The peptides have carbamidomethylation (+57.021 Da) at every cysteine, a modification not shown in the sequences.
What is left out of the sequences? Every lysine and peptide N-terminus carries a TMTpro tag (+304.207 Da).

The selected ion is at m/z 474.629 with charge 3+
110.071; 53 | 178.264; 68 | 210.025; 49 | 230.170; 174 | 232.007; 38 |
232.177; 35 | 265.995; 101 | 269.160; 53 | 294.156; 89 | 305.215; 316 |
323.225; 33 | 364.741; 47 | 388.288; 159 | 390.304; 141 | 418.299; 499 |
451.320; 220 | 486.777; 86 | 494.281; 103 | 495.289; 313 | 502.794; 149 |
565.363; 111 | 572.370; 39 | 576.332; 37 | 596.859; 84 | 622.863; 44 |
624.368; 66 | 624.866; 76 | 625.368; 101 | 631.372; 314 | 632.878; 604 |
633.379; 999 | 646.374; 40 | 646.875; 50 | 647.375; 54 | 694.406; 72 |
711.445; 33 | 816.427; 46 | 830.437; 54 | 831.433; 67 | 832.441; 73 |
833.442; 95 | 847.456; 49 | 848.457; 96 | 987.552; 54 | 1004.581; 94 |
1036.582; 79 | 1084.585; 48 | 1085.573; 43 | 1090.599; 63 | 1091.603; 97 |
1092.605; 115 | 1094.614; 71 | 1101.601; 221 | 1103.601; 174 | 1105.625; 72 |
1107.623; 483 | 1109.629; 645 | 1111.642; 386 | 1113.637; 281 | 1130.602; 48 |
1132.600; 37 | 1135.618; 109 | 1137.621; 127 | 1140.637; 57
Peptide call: LPGRENK
Match confidence: 98%
Modified residues: only the fixed ones | Monoisotopic mass: 1420.8647 Da | Explained intensity: 20% | Measured neutral mass: 1420.865 Da | Order not shown by the fragments: P2-G3
Matched peaks: y1 at 451.320; y2 at 565.363; y3 at 694.406; y6 at 1004.581; y6^2+ at 502.794; b1 at 418.299; b3 at 572.370; b4^2+ at 364.741; y6-NH3 at 987.552; y6-NH3^2+ at 494.281; b4-NH3 at 711.445; a1 at 390.304; cleaved tag at 305.215

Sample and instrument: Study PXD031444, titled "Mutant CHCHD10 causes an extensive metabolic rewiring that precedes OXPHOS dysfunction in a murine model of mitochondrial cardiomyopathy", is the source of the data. Species of origin: Mus musculus. Conditions of this sample: material: heart. Digestion was done with trypsin. These are HCD spectra acquired on Orbitrap Fusion Lumos.